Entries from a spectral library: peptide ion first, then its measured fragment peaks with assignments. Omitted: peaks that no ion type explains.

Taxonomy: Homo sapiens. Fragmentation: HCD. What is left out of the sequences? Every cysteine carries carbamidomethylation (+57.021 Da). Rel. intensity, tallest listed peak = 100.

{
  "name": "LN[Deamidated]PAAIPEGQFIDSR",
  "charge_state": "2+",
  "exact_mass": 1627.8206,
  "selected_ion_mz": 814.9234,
  "mz": [141.102,169.097,175.119,201.123,229.118,240.134,284.124,353.218,355.161,397.208,412.184,440.249,468.245,524.755,581.329,822.411,1030.492,1048.505,1161.588,1232.626,1303.664,1400.723],
  "ab": [4.98,17.08,5.99,2.12,2.28,50.49,6.01,11.87,11.69,5.81,2.26,2.60,27.32,3.95,8.81,9.33,3.22,100.00,10.79,7.24,2.36,2.19],
  "ion": ["PA-CO internal","PA internal","y1","a2","b2","PAA internal","N[Deamidated]PA internal","PAAI internal","N[Deamidated]PAA internal","b4","PEGQ internal","a5","b5","y9(2+)","b6","y7","y9-H2O","y9","y10","y11","y12","y13"]
}
Confidence: firm, 99%

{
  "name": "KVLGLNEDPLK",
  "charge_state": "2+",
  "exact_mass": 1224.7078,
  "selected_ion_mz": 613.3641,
  "mz": [129.103,130.087,147.113,211.145,228.172,260.198,357.250,604.852,715.366,852.458,869.472,885.474,998.557,1079.621,1097.632],
  "ab": [100.00,12.47,31.63,15.52,11.83,8.28,67.59,11.02,11.11,7.89,46.44,29.49,75.04,7.35,18.48],
  "ion": ["y1-H2O","y1-NH3","y1","b2-NH3","b2","y2","y3","precursor-NH3(2+)","y6","b8-NH3","b8","y8","y9","b10","y10"]
}
Confidence: firm, 99%

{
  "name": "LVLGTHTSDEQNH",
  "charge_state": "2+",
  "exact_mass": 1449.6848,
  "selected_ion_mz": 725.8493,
  "mz": [110.072,156.077,185.165,213.160,270.121,563.232,619.772,620.274,716.851,717.343,729.281,830.333,967.389,1125.455],
  "ab": [100.00,60.52,49.13,33.42,16.40,12.03,26.43,30.86,13.98,25.27,14.11,19.88,15.99,15.12],
  "ion": ["immonium H","y1","a2","b2","y2","y10(2+)","y11(2+)","y11(2+) isotope","precursor-H2O(2+)","precursor-NH3(2+)","y6","y7","y8","y10"]
}
Confidence: firm, 99%

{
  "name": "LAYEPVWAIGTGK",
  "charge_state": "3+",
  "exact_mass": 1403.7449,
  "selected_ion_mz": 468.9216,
  "mz": [129.102,130.086,136.075,147.113,157.133,159.091,169.133,185.128,186.122,197.128,204.133,207.112,235.107,258.124,265.116,293.112,305.181,344.192,348.191,358.191,362.202,383.206,390.165,449.239,475.286,477.232,546.324,574.283,673.353,732.402],
  "ab": [20.13,7.17,54.98,13.20,24.48,100.00,22.75,18.46,10.47,24.28,28.30,12.17,12.17,10.65,8.59,17.20,18.99,19.02,12.50,16.02,50.24,5.80,17.14,5.31,34.69,15.78,43.68,7.13,5.71,28.25],
  "ion": ["y1-H2O","y1-NH3","immonium Y","y1","a2","immonium W","PV-CO internal","b2","y2-H2O","PV internal","y2","AY-CO internal","AY internal","WA internal","YE-CO internal","YE internal","y3","y4-H2O","b3","y7-NH3(2+)","y4","PVW internal","YEP internal","a4","y5","b4","y6","b5","b6","y7"]
}
Confidence: firm, 99%